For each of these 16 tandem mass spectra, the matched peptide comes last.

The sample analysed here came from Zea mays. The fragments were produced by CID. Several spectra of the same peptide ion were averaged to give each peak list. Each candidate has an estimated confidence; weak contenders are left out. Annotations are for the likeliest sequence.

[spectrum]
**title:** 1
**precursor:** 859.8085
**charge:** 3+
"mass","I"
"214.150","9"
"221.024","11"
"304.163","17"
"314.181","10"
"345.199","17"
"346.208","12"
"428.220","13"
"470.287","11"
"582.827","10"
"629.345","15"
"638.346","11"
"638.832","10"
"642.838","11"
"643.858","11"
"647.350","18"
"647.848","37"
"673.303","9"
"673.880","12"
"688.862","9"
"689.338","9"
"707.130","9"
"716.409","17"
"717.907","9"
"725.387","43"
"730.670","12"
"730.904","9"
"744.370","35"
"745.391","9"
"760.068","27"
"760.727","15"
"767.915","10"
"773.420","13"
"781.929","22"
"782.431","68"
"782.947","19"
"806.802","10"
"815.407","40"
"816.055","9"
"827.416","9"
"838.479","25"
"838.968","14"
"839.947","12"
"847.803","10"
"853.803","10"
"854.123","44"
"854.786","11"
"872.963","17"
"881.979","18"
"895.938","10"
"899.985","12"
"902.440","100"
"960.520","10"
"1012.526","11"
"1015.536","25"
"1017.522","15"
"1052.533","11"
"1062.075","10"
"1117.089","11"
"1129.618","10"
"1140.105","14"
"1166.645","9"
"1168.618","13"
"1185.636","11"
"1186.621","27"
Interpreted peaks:
902.440 → y9
854.123 → p-NH3+++
725.387 → b13++
815.407 → y8
744.370 → y7
1015.536 → y10
838.479 → b15++
781.929 → b14++
881.979 → b16++
647.350 → b11++
345.199 → y3
872.963 → b16-H2O++
629.345 → y6
838.968 → b15++ isotope
428.220 → b3
1168.618 → y22++
773.420 → b14-NH3++
642.838 → y13++
638.346 → b11-H2O++
1185.636 → y12
1117.089 → b21++
853.803 → p-H2O+++
638.832 → b11-NH3++
582.827 → b10++
214.150 → a2
Putative peptide: QLWKPPIGMLEVGILSAN[Deamidated]GLNPTK
Match confidence: high, 98%
Calculated monoisotopic mass: 2576.4036 Da
Bond coverage: 12 of 23
Order not shown by the fragments: Q1-L2, K4-L10, G19-N21, P22-K24

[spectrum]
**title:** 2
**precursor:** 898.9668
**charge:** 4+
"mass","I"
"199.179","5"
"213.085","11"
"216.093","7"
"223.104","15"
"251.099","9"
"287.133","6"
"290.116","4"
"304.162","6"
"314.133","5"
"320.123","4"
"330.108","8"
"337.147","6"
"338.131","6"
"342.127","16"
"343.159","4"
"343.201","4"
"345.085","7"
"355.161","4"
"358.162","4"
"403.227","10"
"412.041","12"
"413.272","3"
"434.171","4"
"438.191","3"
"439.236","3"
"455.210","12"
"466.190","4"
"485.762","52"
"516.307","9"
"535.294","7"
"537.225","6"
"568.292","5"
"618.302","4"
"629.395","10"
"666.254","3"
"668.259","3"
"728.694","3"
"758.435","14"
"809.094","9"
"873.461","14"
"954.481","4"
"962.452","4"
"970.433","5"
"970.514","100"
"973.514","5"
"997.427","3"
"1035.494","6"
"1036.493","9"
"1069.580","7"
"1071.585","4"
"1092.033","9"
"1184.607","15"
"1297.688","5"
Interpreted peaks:
970.514 → y8
485.762 → y8++
342.127 → internal PDE
223.104 → a2
1184.607 → y10
873.461 → y7
758.435 → y6
455.210 → internal PDEL
213.085 → internal PD
403.227 → y3
629.395 → y5
516.307 → y4
1092.033 → b19++
251.099 → b2
216.093 → internal SQ
1069.580 → y9
535.294 → y9++
1035.494 → b18++
537.225 → b5
287.133 → y2-NH3
304.162 → y2
338.131 → b3
314.133 → internal PDT
568.292 → internal PDELL
1297.688 → y11
466.190 → b4
358.162 → internal DEL
290.116 → internal AM[Oxidation]A
434.171 → internal SQAM[Oxidation]
320.123 → b3-H2O
997.427 → b9
438.191 → a4
666.254 → b6-H2O
Putative peptide: SYSQAM[Oxidation]ALETLEIRPDTFILLDVPDELLVER
Match confidence: high, 99%
Calculated monoisotopic mass: 3591.8382 Da
Bond coverage: 17 of 30
Order not shown by the fragments: S1-Y2, M6-E9, T10-F18, E30-R31

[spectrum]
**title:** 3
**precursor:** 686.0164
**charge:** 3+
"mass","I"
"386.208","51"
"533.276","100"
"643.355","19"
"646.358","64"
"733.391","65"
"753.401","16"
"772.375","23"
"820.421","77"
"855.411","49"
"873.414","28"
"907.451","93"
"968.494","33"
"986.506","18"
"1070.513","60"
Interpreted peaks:
533.276 → y4
907.451 → y8
820.421 → y7
733.391 → y6
646.358 → y5
1070.513 → y9
386.208 → y3
855.411 → b9-H2O
968.494 → b10-H2O
873.414 → b9
772.375 → b8
986.506 → b10
Putative peptide: SQGVETLGTIYSSSLFPNR
Match confidence: high, 99%
Calculated monoisotopic mass: 2055.0273 Da
Bond coverage: 9 of 18
Order not shown by the fragments: S1-G8, P17-R19

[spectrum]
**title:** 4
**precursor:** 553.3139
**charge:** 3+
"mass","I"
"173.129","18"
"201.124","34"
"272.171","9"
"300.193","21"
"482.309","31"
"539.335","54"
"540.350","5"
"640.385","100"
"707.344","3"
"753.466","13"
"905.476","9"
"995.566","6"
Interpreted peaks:
640.385 → y6
539.335 → y5
201.124 → b2
482.309 → y4
300.193 → b3
173.129 → a2
753.466 → y7
272.171 → y2
905.476 → b8
995.566 → y9
Putative peptide: SLVLSYNQLTGPIPR
Match confidence: high, 99%
Calculated monoisotopic mass: 1656.9199 Da
Bond coverage: 8 of 14
Order not shown by the fragments: S1-L2, L4-Y6, N7-Q8, P12-I13, P14-R15

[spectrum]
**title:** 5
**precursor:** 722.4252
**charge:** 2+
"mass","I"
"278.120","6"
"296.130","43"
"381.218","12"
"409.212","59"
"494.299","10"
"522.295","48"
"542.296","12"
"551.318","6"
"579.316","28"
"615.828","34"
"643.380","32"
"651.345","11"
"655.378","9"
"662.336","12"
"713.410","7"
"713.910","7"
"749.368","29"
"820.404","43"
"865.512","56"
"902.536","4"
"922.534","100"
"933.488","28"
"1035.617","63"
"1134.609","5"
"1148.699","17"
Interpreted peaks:
922.534 → y10
1035.617 → y11
409.212 → b4
865.512 → y9
522.295 → b5
296.130 → b3
643.380 → y13++
579.316 → b6
1148.699 → y12
381.218 → a4
542.296 → y6
494.299 → a5
655.378 → y7
713.910 → p-H2O++ isotope
713.410 → p-H2O++
278.120 → b3-H2O
551.318 → b12++
902.536 → b9
Putative peptide: SAHLLGPLIAGAAPR
Match confidence: high, 99%
Calculated monoisotopic mass: 1442.8358 Da
Bond coverage: 8 of 14
Order not shown by the fragments: S1-A2, P7-L8, A10-A12, A13-R15

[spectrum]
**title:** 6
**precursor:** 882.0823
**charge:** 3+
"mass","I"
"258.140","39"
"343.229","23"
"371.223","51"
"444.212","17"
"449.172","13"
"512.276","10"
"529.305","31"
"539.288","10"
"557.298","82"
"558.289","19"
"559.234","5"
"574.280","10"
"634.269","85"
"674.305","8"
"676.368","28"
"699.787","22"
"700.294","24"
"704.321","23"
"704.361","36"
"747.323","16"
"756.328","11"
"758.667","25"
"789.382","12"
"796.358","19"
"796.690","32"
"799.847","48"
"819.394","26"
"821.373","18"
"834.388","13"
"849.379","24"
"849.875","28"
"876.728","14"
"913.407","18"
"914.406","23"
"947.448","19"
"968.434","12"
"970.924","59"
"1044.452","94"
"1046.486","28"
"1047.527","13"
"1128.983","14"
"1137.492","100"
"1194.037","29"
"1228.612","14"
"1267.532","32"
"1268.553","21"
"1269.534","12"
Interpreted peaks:
1137.492 → y19++
1044.452 → y18++
634.269 → y11++
557.298 → b5
970.924 → y17++
371.223 → b4
799.847 → y14++
258.140 → b3
704.361 → b6
1267.532 → y11
796.690 → y20+++ isotope
529.305 → a5
1194.037 → y20++
676.368 → a6
849.875 → y15++ isotope
819.394 → b7
700.294 → y12++ isotope
849.379 → y15++
343.229 → a4
704.321 → y6
699.787 → y12++
1268.553 → y11 isotope
947.448 → b8
796.358 → y20+++
913.407 → y16++
747.323 → y13-H2O++
1228.612 → b11-H2O
1128.983 → y19-NH3++
449.172 → internal WFD
968.434 → y8
756.328 → y13++
539.288 → b5-H2O
Putative peptide: SGIIWFDQVSLMPSDTYMGHGFR
Match confidence: high, 99%
Calculated monoisotopic mass: 2643.2250 Da
Bond coverage: 12 of 22
Order not shown by the fragments: S1-I3, P13-D15, T16-Y17, M18-R23

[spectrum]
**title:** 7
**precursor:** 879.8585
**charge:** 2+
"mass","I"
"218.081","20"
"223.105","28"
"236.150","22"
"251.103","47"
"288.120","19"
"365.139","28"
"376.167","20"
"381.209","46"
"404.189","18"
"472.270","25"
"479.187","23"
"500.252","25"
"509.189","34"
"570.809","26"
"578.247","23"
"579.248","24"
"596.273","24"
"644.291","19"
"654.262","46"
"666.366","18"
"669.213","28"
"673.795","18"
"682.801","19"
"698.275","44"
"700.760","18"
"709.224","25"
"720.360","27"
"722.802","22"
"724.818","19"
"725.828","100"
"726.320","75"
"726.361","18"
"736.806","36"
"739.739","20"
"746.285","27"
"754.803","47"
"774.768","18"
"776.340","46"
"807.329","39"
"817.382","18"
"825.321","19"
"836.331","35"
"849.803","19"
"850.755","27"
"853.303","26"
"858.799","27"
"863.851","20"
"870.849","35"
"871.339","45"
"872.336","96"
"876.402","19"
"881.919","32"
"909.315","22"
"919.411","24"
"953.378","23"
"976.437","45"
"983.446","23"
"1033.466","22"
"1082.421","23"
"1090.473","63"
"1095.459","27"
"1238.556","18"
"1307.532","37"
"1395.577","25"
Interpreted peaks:
1090.473 → y10
754.803 → y14++
251.103 → b2
381.209 → y3
654.262 → y12++
976.437 → y8
871.339 → p-NH3++
1307.532 → y12
836.331 → y15++
870.849 → p-H2O++
509.189 → b5
365.139 → b3
223.105 → a2
669.213 → b6
746.285 → y14-NH3++
709.224 → b7-NH3
919.411 → y7
953.378 → b10
1082.421 → b11-H2O
722.802 → y14-CH4SO++
1033.466 → y9
Putative peptide: SYNSGC[Carbamidomethyl]GGGLM[Oxidation]DYAYK
Match confidence: high, 99%
Calculated monoisotopic mass: 1757.7025 Da
Bond coverage: 11 of 15
Order not shown by the fragments: M11-Y13, A14-K16

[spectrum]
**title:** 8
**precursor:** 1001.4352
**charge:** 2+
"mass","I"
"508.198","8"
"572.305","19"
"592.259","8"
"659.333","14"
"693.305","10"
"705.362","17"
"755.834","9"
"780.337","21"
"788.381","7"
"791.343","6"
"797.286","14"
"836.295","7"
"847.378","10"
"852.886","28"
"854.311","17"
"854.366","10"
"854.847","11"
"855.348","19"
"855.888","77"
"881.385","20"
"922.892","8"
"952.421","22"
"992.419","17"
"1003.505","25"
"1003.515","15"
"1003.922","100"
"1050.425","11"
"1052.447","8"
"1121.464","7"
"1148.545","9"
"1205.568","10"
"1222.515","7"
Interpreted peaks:
952.421 → y9
780.337 → y7
881.385 → y8
992.419 → p-H2O++
854.311 → b9
797.286 → b8
1050.425 → b11
1205.568 → y12
693.305 → y6
1148.545 → y11
508.198 → b5
592.259 → y5
1121.464 → b12
836.295 → b9-H2O
1222.515 → b13
791.343 → y16++
Putative peptide: SAFDSSSN[Deamidated]GPVATSTNSESR
Match confidence: fairly high, 90%
Calculated monoisotopic mass: 2000.8559 Da
Bond coverage: 9 of 19
Order not shown by the fragments: S1-D4, S6-N8, P10-V11, N16-R20

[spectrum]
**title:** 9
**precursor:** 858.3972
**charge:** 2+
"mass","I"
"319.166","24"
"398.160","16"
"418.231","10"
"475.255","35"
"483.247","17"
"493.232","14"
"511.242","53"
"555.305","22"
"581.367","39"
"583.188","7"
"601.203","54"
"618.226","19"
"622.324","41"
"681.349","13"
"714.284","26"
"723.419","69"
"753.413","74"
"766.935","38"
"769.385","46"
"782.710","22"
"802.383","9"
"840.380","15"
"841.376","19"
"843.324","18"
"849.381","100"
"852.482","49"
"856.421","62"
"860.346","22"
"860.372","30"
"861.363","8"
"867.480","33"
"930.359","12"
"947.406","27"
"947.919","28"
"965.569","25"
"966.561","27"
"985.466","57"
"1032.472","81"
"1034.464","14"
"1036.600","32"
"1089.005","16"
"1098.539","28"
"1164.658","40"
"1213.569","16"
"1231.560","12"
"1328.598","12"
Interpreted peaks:
849.381 → p-H2O++
856.421 → y8
985.466 → y9
601.203 → b6-NH3
769.385 → y7
622.324 → y6
475.255 → y5
860.372 → b8
1098.539 → y10
947.406 → b9
714.284 → b7-NH3
319.166 → y3
618.226 → b6
843.324 → b8-NH3
1213.569 → y11
493.232 → y9++
1328.598 → y12
930.359 → b9-NH3
418.231 → y4
861.363 → b8 isotope
Putative peptide: QSTADDLESFFGVGSR
Match confidence: high, 99%
Calculated monoisotopic mass: 1714.7798 Da
Bond coverage: 10 of 15
Order not shown by the fragments: Q1-A4, G14-R16

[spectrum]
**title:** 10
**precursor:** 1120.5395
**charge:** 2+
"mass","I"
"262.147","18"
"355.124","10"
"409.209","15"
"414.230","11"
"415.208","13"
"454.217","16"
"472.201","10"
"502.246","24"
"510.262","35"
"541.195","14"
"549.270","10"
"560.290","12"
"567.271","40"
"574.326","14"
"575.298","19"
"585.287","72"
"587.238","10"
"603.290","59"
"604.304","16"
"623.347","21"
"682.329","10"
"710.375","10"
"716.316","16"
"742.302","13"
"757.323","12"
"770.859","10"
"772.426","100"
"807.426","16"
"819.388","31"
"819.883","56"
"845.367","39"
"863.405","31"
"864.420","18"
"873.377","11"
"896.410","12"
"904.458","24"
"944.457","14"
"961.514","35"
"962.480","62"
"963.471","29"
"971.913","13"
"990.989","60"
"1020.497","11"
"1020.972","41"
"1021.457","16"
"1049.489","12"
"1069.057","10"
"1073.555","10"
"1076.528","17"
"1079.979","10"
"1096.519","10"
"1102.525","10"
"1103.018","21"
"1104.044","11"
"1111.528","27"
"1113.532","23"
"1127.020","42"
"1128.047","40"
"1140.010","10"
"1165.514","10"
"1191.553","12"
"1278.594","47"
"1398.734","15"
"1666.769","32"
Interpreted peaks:
585.287 → b6-H2O
962.480 → b9
603.290 → b6
819.883 → y15++ isotope
1278.594 → y12
961.514 → y9
510.262 → y4
819.388 → y15++
863.405 → b8
963.471 → b9 isotope
1111.528 → p-H2O++
502.246 → b5
623.347 → y5
575.298 → a6
262.147 → y2
864.420 → b8 isotope
1076.528 → y10
807.426 → y7
604.304 → b6 isotope
409.209 → y3
944.457 → b9-H2O
415.208 → b4
1049.489 → b10
1191.553 → y11
710.375 → y6
770.859 → y14++
682.329 → b7-H2O
Putative peptide: SIVDSTPYVSDDGPPSLTFSR
Match confidence: high, 99%
Calculated monoisotopic mass: 2239.0645 Da
Bond coverage: 15 of 20
Order not shown by the fragments: S1-D4, G13-P14, S20-R21

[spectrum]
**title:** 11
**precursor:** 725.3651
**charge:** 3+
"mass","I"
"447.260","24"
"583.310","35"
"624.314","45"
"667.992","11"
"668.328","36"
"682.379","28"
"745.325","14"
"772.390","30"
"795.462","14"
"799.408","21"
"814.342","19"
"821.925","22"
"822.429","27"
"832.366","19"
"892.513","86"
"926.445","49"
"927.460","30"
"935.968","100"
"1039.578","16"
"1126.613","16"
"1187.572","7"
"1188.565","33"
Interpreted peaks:
935.968 → y18++
892.513 → y8
624.314 → y18+++
583.310 → y5
772.390 → y15++
927.460 → y18-NH3++
682.379 → y6
822.429 → y16++ isotope
447.260 → internal PLVH
821.925 → y16++
1039.578 → y9
1126.613 → y10
795.462 → y7
667.992 → y19+++
Putative peptide: TAMPMVGMGTASFPLVHEAVK
Match confidence: fairly high, 90%
Calculated monoisotopic mass: 2173.0734 Da
Bond coverage: 10 of 20
Order not shown by the fragments: T1-A2, P4-M5, G7-A11, H17-K21

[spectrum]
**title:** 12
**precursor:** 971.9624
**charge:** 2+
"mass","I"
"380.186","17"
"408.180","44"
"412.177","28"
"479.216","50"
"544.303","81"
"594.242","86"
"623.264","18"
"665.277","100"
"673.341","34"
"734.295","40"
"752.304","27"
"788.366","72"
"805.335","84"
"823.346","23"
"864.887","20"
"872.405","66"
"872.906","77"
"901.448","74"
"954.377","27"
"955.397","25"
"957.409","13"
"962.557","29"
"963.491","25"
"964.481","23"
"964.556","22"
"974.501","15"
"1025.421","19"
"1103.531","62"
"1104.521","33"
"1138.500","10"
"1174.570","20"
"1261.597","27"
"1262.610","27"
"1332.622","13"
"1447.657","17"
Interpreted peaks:
665.277 → b7-NH3
594.242 → b6-NH3
544.303 → y5
872.906 → y17++ isotope
901.448 → y8
788.366 → y7
872.405 → y17++
1103.531 → y10
479.216 → b5-NH3
408.180 → b4-NH3
673.341 → y6
1104.521 → y10 isotope
412.177 → internal PQAD
752.304 → b8-NH3
1262.610 → y12 isotope
1261.597 → y12
954.377 → b10-NH3
823.346 → b9-NH3
1174.570 → y11
1025.421 → b11-NH3
1447.657 → y14
1332.622 → y13
1138.500 → b12-NH3
Putative peptide: QAPQADASAMAIDEPSNVK
Match confidence: high, 99%
Calculated monoisotopic mass: 1941.9102 Da
Bond coverage: 10 of 18
Order not shown by the fragments: Q1-A2, P3-A5, M10-A11, P15-K19

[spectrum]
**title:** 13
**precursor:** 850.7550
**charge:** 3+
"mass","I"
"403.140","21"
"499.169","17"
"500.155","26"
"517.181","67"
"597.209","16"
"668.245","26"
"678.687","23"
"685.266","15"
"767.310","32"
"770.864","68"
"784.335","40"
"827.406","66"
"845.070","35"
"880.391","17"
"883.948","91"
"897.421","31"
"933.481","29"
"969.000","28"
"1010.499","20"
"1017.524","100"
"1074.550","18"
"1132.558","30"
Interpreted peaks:
1017.524 → y18++
883.948 → y15++
770.864 → y13++
517.181 → b5
827.406 → y14++
784.335 → b8
845.070 → p-NH3+++
767.310 → b8-NH3
897.421 → b9
933.481 → y16++
969.000 → y17++
668.245 → b7-NH3
500.155 → b5-NH3
403.140 → b4
1010.499 → b10
1074.550 → y19++
499.169 → b5-H2O
880.391 → b9-NH3
597.209 → b6-NH3
685.266 → b7
Putative peptide: SAEDNPAVIIPDHLQVTNTEC[Carbamidomethyl]VK
Match confidence: fairly high, 90%
Calculated monoisotopic mass: 2549.2432 Da
Bond coverage: 7 of 22
Order not shown by the fragments: S1-D4, P11-K23

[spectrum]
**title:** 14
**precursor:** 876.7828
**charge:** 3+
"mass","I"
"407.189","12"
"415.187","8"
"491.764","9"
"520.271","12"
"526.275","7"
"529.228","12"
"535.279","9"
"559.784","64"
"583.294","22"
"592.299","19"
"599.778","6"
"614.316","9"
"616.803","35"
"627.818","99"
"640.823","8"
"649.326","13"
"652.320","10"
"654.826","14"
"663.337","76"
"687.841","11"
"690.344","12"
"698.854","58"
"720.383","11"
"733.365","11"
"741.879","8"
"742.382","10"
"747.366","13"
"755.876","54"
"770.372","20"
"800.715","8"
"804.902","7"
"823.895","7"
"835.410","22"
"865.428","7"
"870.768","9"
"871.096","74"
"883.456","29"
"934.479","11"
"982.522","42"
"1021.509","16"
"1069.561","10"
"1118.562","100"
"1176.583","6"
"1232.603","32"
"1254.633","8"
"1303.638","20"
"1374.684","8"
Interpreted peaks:
1118.562 → y10
627.818 → b12++
663.337 → b13++
871.096 → p-NH3+++
559.784 → y10++
698.854 → b14++
755.876 → b15++
982.522 → b9
616.803 → y11++
1232.603 → y11
883.456 → b8
583.294 → b11-H2O++
835.410 → y7
770.372 → b7
1303.638 → y12
592.299 → b11++
1021.509 → y9
654.826 → b13-NH3++
747.366 → b15-NH3++
690.344 → b14-NH3++
520.271 → y4
407.189 → y3
720.383 → y6
934.479 → y8
687.841 → y13++
742.382 → a7
652.320 → y12++
1069.561 → b10
491.764 → b9++
535.279 → b10++
870.768 → p-H2O+++
1254.633 → b12
1374.684 → y13
526.275 → b10-H2O++
823.895 → y16++
Putative peptide: SFGHIDILVSNAAANPSVDSILEMK
Match confidence: high, 99%
Calculated monoisotopic mass: 2627.3265 Da
Bond coverage: 15 of 24
Order not shown by the fragments: S1-I7, S20-I21, E23-K25

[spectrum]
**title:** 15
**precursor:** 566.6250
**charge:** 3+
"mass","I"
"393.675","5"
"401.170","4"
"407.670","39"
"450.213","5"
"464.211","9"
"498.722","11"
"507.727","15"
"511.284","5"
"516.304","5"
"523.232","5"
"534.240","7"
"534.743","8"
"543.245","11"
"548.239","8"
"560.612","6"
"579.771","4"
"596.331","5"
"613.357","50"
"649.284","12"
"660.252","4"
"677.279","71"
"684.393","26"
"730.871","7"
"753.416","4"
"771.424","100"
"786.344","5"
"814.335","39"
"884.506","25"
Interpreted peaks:
771.424 → y7
677.279 → b5
613.357 → y5
814.335 → b6
407.670 → b6++
684.393 → y6
884.506 → y8
507.727 → b8++
649.284 → a5
498.722 → b8-H2O++
543.245 → b9++
464.211 → b7++
534.743 → b9-H2O++ isotope
548.239 → b4
534.240 → b9-H2O++
560.612 → p-H2O+++
786.344 → a6
511.284 → y9++
516.304 → y4
596.331 → y5-NH3
401.170 → b3
753.416 → y7-H2O
660.252 → b5-NH3
Putative peptide: RDEFEHISAPVLER
Match confidence: high, 99%
Calculated monoisotopic mass: 1696.8533 Da
Bond coverage: 8 of 13
Order not shown by the fragments: R1-E3, V11-R14

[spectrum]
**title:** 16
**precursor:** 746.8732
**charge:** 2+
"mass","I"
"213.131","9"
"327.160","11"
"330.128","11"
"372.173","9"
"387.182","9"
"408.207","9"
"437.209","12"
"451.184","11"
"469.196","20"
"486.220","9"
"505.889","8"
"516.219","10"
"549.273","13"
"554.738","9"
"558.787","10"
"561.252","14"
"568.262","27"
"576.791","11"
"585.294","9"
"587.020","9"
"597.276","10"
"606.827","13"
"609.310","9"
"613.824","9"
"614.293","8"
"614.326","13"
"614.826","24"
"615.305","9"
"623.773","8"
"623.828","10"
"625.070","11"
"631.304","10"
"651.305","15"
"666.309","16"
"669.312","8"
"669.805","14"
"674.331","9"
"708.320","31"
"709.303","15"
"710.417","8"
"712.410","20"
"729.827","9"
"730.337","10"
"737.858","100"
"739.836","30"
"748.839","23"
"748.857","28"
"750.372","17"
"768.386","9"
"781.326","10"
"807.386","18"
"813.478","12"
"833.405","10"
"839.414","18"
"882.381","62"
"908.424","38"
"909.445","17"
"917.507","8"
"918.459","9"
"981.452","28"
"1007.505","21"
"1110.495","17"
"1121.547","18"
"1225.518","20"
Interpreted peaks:
737.858 → p-H2O++
908.424 → y8
708.320 → y6
568.262 → b6-NH3
1007.505 → y9
469.196 → b5-NH3
1121.547 → y10
807.386 → y7
561.252 → y5
486.220 → b5
585.294 → b6
768.386 → b8-NH3
372.173 → b4
674.331 → y13-NH3++
669.312 → b7-NH3
Putative peptide: QSGVNVTVFEAADR
Match confidence: fairly high, 90%
Calculated monoisotopic mass: 1491.7318 Da
Bond coverage: 6 of 13
Order not shown by the fragments: Q1-V4, E10-R14